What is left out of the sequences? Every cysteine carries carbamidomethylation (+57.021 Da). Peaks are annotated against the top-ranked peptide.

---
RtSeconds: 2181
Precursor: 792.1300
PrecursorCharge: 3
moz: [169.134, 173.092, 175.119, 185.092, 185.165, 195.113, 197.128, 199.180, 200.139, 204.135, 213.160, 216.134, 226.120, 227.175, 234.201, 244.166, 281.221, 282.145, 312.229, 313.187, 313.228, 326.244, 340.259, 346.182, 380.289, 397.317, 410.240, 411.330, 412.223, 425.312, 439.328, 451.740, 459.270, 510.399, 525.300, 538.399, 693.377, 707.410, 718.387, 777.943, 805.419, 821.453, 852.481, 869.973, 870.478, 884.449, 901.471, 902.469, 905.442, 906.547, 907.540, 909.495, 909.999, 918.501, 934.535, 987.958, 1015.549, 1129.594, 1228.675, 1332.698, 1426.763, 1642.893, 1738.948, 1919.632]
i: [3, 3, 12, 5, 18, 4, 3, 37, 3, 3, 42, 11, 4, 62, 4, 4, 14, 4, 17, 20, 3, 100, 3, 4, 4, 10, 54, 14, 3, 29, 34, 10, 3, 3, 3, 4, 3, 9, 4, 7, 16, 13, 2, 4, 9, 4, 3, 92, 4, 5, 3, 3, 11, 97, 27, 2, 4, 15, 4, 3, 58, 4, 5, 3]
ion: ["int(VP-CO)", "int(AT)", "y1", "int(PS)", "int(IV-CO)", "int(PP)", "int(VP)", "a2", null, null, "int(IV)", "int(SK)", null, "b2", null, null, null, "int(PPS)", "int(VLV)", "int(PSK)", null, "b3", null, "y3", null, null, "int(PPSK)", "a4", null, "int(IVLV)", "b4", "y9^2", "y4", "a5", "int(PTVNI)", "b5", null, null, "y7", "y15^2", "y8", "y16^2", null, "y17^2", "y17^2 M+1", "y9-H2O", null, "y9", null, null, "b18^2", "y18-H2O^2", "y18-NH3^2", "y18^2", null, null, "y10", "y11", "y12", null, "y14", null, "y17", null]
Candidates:
- LIVLVPPSKPTVNIPSSATIGNR with an M+1 precursor: 0.90
Modified residues: none
Theoretical neutral mass: 2372.3791 Da
Backbone bonds with an ion: 18 of 22
Source protein: Junctional adhesion molecule A (F11R, Q9Y624)
Location: 126-148
Protein's organism: Homo sapiens
Precursor neutral mass: 2373.368 Da (M+1 peak)
Residues whose order the peaks leave open: P10-T11, S17-A18, G21-N22

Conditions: The specimen is from Homo sapiens. Sample details: material: lung tissue; clinical group: adjacent non-tumor lung; method: label-free LC-MS/MS, Q Exactive, basic reversed-phase fractionation; fraction: bRPLC fraction 11. Peptides were generated by digestion with trypsin. Tandem mass spectra were obtained by HCD.